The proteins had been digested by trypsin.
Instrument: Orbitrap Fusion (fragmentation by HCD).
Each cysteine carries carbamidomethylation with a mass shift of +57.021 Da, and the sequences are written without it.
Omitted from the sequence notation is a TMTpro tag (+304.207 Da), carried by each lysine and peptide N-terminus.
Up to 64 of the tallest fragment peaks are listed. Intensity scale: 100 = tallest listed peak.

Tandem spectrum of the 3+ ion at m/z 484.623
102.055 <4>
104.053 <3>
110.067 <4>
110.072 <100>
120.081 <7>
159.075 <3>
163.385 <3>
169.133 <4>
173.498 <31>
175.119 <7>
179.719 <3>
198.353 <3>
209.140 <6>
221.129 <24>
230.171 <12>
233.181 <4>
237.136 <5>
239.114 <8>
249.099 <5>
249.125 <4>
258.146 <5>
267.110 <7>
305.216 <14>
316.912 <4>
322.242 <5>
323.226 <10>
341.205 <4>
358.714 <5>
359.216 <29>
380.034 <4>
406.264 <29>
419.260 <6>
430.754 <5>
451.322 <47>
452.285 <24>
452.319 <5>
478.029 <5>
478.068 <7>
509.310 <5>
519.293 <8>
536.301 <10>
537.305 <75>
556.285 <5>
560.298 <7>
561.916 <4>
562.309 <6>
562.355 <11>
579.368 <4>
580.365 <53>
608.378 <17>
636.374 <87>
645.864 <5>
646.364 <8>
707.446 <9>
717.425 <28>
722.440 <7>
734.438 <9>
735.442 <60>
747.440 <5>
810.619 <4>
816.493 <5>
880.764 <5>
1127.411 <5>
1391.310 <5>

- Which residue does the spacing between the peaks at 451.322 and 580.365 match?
  A difference of 129.043 is observed; it matches glutamate (E), residue mass 129.043.

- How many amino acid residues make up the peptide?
  Length: 7 residues.

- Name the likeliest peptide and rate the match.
  TMVVHEK
Certainty: 99%

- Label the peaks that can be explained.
  immonium E (102.06); immonium M (104.05); immonium H (110.07); VH-28 internal (209.14); VH internal (237.14); HE-28 internal (239.11); HE-18 internal (249.10); HE internal (267.11); whole tag (305.22); y3^2 (359.22); b1 (406.26); y1 (451.32); a2 (509.31); b2-18 (519.29); b2 (537.31); y2-18 (562.36); y2 (580.37); a3 (608.38); b3 (636.37); a4 (707.45); y3 (717.43); b4 (735.44); y4 (816.49)

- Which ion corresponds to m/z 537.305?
  Ion b2 is the peak at m/z 537.305: the first 2 residues (TM), charge 1+.